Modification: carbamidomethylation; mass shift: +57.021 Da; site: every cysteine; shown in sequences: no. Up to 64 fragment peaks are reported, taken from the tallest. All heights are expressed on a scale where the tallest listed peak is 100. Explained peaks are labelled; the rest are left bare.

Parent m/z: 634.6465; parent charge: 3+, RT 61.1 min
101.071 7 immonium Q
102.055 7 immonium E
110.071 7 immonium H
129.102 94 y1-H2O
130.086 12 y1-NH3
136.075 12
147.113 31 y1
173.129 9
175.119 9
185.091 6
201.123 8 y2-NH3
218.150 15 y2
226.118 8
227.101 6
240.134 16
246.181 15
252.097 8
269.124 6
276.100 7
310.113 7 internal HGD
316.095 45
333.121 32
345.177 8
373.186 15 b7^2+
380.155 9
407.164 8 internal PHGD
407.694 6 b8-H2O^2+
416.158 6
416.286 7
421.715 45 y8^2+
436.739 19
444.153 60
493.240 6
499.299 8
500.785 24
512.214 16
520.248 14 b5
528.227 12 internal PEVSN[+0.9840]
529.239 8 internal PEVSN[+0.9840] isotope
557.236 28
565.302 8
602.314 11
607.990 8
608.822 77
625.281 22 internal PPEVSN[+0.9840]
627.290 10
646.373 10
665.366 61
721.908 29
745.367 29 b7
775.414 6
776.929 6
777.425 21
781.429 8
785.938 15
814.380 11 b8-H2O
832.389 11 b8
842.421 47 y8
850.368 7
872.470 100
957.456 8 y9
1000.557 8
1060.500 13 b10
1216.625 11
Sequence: IPHGDPQSLDPPEVSN[+0.9840]AK
Posterior probability: 0.85
Also possible: n/a
Monoisotopic mass: 1900.9167 Da
Precursor error: +0.5 ppm
Explained intensity: 36%
Backbone bonds with an ion: 7 of 17
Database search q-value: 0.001
Observed mass: 1900.918 Da
Order not shown by the fragments: I1-D5, P6-Q7, P11-N16

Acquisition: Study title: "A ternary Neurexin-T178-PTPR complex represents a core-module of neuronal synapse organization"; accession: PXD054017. Species in the dataset: Mus musculus and Rattus norvegicus. Protein digestion was performed with trypsin. Peptides were fragmented with HCD.